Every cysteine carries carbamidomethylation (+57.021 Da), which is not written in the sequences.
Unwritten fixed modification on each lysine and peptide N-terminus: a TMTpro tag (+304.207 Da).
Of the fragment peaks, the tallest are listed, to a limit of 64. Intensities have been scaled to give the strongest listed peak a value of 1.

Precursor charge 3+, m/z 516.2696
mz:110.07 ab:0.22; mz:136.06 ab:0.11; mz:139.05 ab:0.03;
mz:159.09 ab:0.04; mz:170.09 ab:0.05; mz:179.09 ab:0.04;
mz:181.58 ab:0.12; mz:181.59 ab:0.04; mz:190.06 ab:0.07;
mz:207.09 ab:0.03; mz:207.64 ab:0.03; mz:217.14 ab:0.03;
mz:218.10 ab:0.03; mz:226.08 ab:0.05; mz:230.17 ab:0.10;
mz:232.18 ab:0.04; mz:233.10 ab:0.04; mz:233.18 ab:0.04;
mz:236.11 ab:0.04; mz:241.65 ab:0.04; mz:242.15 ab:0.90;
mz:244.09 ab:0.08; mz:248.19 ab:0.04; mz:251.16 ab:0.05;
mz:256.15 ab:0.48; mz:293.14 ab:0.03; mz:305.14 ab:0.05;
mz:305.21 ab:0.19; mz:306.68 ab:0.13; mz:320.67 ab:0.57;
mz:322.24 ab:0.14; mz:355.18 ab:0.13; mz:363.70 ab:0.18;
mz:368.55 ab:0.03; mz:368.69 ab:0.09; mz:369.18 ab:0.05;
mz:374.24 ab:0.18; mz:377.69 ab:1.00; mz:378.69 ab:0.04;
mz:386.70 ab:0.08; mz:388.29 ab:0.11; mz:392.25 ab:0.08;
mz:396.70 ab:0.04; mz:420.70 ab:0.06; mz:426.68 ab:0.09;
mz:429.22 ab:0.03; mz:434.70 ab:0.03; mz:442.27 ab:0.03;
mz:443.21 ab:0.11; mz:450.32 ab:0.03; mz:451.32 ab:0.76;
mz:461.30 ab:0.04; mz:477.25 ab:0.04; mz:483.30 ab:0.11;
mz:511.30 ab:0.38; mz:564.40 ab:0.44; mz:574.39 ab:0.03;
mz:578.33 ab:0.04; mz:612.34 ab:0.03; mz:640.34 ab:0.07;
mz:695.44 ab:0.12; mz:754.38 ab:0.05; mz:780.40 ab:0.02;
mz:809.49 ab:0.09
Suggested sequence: S(ph)HENMLK, 99%
Elemental formula: C51[13C]14H110N13[15N]4O21PS; Calculated monoisotopic mass: 1545.7872 Da; Error: -0.1 ppm; Intensity explained: 56%; From protein: Sodium-dependent phosphate transporter (PiT, Q7YUD6); Position in protein: 379-385; Neutral mass: 1545.787 Da; Order taken from the database: S1-H2
Peak annotations:
b4-H3PO4 2+ 377.69
y1 451.32
b3-H3PO4 2+ 320.67
b2-H3PO4 2+ 256.15
y2 564.40
b2-H3PO4 511.30
immonium H 110.07
whole tag 305.21
y3 695.44
b5-H3PO4 2+ 443.21
b4 2+ 426.68
y4 809.49
int. EN 244.09
b3-H3PO4 640.34
b2 2+ 305.14
int. EN-H2O 226.08
b4-H3PO4 754.38

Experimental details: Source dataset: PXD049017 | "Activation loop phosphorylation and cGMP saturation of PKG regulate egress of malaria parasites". Taxon: Plasmodium falciparum 3D7. Recorded for this sample: strain: 3D7; material: schizonts; treatment: compound 2 for 2 h then washout for 15 min; extract: phosphopeptides (SMOAC TiO2 and Fe-NTA), high pH reversed-phase fraction; tmt mix: PKG-GFP control, pkg T695A and pkg T695E lines (rapamycin treated), 3 biological x 2 technical replicates; fraction: 4. Protease used: trypsin. The peptide ions were fragmented by HCD; the mass spectrometer was Orbitrap Eclipse.